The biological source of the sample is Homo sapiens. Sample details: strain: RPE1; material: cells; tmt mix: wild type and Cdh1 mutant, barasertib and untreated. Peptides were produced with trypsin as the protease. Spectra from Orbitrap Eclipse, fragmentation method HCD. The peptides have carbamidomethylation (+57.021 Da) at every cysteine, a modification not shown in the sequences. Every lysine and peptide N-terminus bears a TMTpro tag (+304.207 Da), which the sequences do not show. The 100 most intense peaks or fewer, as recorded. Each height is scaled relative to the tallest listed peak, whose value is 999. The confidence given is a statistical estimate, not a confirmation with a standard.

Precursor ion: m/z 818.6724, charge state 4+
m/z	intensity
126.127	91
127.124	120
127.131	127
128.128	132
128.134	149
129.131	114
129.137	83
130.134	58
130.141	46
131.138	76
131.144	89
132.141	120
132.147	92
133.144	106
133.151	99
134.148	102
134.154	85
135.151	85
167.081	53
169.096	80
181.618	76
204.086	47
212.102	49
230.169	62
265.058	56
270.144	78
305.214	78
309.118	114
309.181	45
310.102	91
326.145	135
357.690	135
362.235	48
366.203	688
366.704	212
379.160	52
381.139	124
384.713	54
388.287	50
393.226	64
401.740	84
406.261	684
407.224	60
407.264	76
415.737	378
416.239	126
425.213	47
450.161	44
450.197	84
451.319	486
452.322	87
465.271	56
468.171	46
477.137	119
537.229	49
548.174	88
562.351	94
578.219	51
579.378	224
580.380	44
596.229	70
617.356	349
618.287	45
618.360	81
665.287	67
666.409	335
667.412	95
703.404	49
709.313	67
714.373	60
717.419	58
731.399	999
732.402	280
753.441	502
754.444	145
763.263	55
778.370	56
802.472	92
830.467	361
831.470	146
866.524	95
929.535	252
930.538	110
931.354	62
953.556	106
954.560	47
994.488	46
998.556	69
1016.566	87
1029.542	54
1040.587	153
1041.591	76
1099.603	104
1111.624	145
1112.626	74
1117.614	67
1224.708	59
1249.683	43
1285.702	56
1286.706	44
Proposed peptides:
  TPNNVVSTPAPS(+79.97)PDASQLASSLSSQK	highly likely
Mods: phosphorylation on S12
Molecular formula: C124[13C]14H230N33[15N]4O51P
Calculated mass: 3270.6630 Da
Error: -0.8 ppm
Explained intensity: 72%
Backbone bonds with an ion: 17 of 25
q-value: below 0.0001
Order not fixed by the main ion series: P2-N3, P9-A10, P11-Q17
Matched peaks: 126.127 = reporter | 127.124 = reporter | 127.131 = reporter | 128.128 = reporter | 128.134 = reporter | 129.131 = reporter | 129.137 = reporter | 130.134 = reporter | 130.141 = reporter | 131.138 = reporter | 131.144 = reporter | 132.141 = reporter | 132.147 = reporter | 133.144 = reporter | 133.151 = reporter | 134.148 = reporter | 134.154 = reporter | 135.151 = reporter | 169.096 = internal PA | 212.102 = internal PN | 265.058 = internal PS(+79.97) | 270.144 = internal TPA | 305.214 = intact tag | 326.145 = internal PNN | 406.261 = b1 | 407.264 = b1 isotope | 425.213 = internal PNNV | 451.319 = y1 | 452.322 = y1 isotope | 477.137 = internal PS(+79.97)PD | 548.174 = internal PS(+79.97)PDA | 562.351 = y2-17 | 579.378 = y2 | 580.380 = y2 isotope | 617.356 = b3 | 618.360 = b3 isotope | 666.409 = y3 | 667.412 = y3 isotope | 703.404 = a4 | 714.373 = b4-17 | 731.399 = b4 | 732.402 = b4 isotope | 753.441 = y4 | 754.444 = y4 isotope | 802.472 = a5 | 830.467 = b5 | 831.470 = b5 isotope | 866.524 = y5 | 929.535 = b6 | 930.538 = b6 isotope | 953.556 = y6 | 954.560 = y6 isotope | 998.556 = b7-18 | 1016.566 = b7 | 1040.587 = y7 | 1041.591 = y7 isotope | 1099.603 = b8-18 | 1111.624 = y8 | 1112.626 = y8 isotope | 1117.614 = b8 | 1224.708 = y9 | 1285.702 = b10 | 1286.706 = b10 isotope